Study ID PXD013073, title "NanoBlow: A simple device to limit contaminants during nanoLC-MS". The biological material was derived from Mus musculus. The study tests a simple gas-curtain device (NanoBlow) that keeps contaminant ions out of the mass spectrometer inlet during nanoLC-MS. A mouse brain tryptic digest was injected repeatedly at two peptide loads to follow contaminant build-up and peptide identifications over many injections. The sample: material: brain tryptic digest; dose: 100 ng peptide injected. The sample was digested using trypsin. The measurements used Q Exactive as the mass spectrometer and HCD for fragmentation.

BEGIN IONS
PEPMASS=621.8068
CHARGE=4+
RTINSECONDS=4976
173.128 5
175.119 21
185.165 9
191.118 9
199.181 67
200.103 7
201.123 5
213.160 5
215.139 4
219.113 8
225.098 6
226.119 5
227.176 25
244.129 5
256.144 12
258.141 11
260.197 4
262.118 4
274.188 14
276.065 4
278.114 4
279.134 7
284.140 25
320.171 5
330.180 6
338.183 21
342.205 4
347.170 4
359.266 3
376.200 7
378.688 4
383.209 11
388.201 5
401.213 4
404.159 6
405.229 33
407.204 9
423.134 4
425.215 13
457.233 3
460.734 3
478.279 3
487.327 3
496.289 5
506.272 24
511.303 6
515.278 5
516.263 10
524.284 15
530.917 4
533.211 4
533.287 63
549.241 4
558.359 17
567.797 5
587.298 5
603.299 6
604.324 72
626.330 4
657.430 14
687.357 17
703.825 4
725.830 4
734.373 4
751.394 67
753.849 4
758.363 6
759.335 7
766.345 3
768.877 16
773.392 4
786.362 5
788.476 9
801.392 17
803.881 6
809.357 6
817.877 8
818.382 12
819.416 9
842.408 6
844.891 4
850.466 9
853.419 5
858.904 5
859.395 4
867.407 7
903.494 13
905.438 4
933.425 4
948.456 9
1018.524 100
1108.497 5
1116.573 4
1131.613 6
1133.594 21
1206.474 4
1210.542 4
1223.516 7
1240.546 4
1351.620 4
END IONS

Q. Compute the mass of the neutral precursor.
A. Evaluating 4 × (m/z − 1.00728) gives 2483.198 Da.

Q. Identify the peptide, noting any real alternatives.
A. {"SLHSVYNFC(+57.02)DKPWVFAQMVR": 0.99}

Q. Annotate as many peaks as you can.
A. a2 at 173.128, y1 at 175.119, internal FA-CO at 191.118, internal AQ at 200.103, b2 at 201.123, internal FA at 219.113, internal HS at 225.098, internal DK at 244.129, internal PW-CO at 256.144, internal NF at 262.118, y2 at 274.188, internal C(+57.02)D at 276.065, internal YN at 278.114, internal PW at 284.140, b3-H2O at 320.171, b3 at 338.183, internal FAQ at 347.170, y6^2+ at 376.200, internal PWV at 383.209, y3-NH3 at 388.201, internal C(+57.02)DK at 404.159, y3 at 405.229, b4-H2O at 407.204, internal FC(+57.02)D at 423.134, b4 at 425.215, a5 at 496.289, b5-H2O at 506.272, internal KPWV at 511.303, y4-H2O at 515.278, y4-NH3 at 516.263, b5 at 524.284, y4 at 533.287, y5-NH3 at 587.298, y5 at 604.324, y6-NH3 at 734.373, y6 at 751.394, y12^2+ at 768.877, a7 at 773.392, b7 at 801.392, b13-NH3^2+ at 809.357, b13^2+ at 817.877, b13^2+ isotope at 818.382, y13^2+ at 842.408, y7 at 850.466, b14-NH3^2+ at 858.904, b14^2+ at 867.407, b8 at 948.456, b9 at 1108.497, y9-NH3 at 1116.573, y9 at 1133.594, b10 at 1223.516, b11 at 1351.620